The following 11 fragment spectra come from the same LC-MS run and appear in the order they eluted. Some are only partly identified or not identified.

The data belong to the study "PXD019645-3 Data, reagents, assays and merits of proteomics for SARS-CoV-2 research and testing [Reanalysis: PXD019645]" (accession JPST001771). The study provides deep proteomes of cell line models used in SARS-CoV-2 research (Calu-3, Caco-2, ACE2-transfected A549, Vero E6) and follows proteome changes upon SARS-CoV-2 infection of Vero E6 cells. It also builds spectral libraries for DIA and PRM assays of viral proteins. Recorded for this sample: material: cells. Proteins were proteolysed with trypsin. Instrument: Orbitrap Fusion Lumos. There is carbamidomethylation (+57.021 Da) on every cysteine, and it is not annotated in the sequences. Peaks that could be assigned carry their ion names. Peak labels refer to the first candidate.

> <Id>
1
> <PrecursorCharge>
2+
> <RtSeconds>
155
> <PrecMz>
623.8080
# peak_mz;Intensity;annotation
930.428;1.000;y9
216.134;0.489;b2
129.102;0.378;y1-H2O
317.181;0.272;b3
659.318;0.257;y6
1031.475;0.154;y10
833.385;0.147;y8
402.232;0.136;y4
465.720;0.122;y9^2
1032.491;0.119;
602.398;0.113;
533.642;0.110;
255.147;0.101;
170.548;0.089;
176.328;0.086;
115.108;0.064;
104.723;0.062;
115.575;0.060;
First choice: SKTPSSPCPASK
Confidence: fairly high, 90%

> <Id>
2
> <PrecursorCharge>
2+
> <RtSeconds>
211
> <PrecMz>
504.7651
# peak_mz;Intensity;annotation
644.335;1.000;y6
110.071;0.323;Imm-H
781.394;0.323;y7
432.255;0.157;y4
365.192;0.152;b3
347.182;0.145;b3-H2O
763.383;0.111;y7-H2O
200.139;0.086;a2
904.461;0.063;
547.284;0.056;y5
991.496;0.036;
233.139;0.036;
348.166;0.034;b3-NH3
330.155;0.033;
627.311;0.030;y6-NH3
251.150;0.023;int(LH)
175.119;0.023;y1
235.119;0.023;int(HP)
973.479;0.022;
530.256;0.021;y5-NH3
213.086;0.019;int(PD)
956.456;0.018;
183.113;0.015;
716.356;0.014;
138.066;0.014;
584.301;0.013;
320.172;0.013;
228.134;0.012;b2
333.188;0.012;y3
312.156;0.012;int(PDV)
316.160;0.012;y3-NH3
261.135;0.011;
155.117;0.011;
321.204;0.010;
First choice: NLHPDVTGR
Confidence: high, 99%

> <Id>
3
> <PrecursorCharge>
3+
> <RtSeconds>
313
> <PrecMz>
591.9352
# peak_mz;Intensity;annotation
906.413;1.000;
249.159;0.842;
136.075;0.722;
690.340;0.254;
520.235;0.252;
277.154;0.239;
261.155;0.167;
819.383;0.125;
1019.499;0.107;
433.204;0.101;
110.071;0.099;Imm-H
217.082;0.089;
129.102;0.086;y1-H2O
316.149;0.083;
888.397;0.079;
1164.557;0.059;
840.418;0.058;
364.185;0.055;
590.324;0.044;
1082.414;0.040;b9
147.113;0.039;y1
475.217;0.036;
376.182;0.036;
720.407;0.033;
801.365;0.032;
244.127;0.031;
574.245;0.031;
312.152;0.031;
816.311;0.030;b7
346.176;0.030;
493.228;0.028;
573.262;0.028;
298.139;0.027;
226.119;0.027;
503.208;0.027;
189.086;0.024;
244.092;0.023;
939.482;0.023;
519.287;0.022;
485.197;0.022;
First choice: HCSCSLAHEIETTTK
Confidence: low, 60%

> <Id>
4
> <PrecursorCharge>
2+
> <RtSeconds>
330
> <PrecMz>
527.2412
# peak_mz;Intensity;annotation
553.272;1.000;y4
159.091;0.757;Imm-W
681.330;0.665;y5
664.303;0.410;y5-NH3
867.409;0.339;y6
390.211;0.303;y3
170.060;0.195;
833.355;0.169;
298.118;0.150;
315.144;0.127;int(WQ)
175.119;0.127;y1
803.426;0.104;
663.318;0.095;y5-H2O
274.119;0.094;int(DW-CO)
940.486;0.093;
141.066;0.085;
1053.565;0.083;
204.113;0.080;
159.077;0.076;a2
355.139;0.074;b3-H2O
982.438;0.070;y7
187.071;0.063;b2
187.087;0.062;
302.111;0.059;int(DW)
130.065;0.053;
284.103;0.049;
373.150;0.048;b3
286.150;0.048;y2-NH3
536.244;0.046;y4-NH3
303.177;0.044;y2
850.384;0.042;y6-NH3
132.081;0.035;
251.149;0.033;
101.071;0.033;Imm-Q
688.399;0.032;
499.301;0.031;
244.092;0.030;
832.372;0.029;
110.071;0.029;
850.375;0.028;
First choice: ADWQYSQR
Confidence: high, 99%

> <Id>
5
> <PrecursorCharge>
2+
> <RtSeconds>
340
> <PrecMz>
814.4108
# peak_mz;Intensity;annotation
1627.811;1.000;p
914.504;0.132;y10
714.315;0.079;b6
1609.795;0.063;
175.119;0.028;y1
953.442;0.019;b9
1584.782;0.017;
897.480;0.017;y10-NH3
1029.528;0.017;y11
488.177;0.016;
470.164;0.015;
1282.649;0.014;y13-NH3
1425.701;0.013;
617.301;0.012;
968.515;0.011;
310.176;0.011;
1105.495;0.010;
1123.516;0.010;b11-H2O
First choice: (ac)-ASQNRDPAATSVAAAR
Confidence: fairly high, 90%

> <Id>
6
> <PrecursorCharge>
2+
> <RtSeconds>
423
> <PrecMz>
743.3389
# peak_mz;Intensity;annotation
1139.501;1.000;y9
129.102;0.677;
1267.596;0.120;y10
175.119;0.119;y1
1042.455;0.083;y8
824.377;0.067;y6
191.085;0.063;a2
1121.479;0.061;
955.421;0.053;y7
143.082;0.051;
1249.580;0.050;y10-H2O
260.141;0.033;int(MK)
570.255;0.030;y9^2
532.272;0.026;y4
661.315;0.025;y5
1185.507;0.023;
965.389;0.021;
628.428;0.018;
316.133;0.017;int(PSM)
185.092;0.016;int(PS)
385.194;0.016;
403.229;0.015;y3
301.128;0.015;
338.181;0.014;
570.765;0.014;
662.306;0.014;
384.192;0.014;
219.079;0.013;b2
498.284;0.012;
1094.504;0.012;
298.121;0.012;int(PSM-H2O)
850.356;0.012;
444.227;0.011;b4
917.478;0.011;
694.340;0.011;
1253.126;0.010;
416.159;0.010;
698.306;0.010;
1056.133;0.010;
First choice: SMKPSMYEELDR
Confidence: high, 99%

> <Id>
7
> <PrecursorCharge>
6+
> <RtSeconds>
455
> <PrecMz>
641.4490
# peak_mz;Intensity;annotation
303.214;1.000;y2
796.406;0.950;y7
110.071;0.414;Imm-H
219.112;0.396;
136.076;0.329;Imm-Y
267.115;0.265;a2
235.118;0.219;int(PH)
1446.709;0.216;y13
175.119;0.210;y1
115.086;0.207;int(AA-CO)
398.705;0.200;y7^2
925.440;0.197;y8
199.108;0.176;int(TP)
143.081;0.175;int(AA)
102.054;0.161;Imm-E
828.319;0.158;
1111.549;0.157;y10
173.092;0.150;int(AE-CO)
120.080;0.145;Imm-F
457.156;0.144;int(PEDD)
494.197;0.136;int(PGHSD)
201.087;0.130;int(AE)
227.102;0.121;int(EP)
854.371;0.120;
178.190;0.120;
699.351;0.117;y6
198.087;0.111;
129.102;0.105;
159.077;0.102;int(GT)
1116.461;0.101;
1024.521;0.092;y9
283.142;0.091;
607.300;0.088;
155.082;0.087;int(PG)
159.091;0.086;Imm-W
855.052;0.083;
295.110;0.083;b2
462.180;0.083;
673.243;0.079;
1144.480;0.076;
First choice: YMGTESQGSAAAEPEDDSFHWTPHTSVEPGHSDKR
Confidence: fairly high, 90%

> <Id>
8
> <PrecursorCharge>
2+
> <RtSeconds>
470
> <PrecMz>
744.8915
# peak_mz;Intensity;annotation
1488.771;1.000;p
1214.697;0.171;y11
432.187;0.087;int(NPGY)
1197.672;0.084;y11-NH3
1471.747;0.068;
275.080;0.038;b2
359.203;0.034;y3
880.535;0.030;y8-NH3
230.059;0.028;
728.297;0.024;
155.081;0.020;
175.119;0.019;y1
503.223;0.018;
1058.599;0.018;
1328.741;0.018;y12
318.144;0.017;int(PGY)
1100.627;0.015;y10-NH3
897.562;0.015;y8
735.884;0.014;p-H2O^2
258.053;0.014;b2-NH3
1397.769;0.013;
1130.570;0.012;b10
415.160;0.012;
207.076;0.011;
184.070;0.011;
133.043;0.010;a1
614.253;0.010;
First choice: CNPGYGLLVRPSR
Confidence: fairly high, 90%

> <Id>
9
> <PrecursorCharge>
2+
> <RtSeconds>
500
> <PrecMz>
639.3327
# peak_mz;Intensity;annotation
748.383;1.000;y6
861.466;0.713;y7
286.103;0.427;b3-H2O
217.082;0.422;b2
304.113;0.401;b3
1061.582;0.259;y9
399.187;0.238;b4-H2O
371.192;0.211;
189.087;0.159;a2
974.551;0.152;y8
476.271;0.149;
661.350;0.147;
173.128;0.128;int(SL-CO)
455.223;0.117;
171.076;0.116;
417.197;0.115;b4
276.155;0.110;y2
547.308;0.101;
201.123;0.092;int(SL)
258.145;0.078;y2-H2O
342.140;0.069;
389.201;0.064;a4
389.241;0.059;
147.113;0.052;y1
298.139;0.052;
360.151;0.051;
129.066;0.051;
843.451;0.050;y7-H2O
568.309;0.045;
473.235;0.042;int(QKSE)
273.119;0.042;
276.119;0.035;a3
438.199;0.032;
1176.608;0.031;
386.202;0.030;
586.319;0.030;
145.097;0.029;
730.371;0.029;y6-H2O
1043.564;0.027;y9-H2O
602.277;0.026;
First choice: SESLIQKSEEK
Confidence: high, 99%

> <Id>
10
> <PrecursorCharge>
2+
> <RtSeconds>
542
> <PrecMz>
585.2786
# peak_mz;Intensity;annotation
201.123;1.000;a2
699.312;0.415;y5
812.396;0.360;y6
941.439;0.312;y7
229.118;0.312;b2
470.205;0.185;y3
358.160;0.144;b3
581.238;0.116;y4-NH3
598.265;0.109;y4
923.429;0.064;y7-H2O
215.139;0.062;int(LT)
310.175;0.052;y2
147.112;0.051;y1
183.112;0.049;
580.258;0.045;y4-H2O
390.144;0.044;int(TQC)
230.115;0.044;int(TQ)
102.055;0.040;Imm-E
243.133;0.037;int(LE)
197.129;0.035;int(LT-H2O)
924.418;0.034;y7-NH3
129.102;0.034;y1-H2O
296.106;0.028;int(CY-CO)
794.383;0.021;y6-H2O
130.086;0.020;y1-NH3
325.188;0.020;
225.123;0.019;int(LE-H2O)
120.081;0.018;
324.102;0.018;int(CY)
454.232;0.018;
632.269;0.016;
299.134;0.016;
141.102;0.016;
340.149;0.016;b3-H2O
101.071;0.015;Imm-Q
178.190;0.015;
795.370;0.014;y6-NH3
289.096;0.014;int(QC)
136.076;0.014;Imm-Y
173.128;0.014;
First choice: DLELTQCYK
Confidence: high, 99%

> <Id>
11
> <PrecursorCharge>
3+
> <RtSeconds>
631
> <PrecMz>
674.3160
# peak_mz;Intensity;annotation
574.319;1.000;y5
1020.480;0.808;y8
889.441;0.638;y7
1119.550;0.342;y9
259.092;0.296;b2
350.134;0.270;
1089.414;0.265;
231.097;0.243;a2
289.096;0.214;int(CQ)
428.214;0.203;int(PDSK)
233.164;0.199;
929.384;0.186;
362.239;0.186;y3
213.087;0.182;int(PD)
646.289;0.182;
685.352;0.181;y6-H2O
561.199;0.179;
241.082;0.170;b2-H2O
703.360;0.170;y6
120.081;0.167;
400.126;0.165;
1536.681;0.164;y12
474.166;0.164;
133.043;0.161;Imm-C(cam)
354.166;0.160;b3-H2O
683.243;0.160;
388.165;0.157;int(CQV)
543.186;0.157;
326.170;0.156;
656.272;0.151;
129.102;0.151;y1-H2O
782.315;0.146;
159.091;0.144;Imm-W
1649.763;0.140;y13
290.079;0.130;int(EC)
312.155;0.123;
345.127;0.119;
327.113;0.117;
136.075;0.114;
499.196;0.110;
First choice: EEILECQVMWEPDSKK
Confidence: high, 99%